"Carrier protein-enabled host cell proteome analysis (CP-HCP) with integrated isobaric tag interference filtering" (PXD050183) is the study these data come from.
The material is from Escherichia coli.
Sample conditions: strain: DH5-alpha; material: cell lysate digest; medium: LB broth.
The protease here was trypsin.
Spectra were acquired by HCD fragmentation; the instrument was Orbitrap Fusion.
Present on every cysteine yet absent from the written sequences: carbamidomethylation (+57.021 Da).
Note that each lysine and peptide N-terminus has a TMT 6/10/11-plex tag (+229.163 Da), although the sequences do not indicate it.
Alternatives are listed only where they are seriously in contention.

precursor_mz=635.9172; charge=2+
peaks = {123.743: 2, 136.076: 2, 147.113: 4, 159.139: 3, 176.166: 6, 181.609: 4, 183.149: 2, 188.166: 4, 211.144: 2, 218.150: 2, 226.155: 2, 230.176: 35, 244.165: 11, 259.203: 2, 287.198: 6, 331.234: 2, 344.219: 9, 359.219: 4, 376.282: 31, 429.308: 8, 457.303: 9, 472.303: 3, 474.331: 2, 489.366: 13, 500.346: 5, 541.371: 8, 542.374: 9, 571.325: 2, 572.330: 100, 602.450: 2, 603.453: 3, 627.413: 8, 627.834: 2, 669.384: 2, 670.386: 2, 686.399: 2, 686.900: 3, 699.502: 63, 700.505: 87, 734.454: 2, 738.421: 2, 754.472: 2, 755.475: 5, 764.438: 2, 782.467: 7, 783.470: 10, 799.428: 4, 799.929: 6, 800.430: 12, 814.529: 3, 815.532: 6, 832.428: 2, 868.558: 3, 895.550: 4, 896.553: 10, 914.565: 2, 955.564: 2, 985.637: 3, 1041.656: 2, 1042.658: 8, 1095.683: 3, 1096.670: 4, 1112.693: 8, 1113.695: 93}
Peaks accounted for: 376.282 [y1 +K] | 489.366 [y2 +L] | 602.450 [y3 +L] | 699.502 [y4 +P] | 814.529 [y5 +D] | 287.198 [b1 +G] | 344.219 [b2 +G] | 457.303 [b3 +L] | 572.330 [b4 +D] | 669.384 [b5 +P] | 782.467 [b6 +L] | 895.550 [b7 +L] | 259.203 [a1] | 429.308 [a3] | 754.472 [a6] | 627.413 [precursor-NH3 2+]
Matches:
  GGLDPLLK (0.99)
Matched intensity: 40%
Cleavages seen: 7 of 7
Source protein: Glutaredoxin 3 (grxC, P0AC64)
Organism: Escherichia coli
Neutral mass: 1269.820 Da
Residues whose order the peaks leave open: none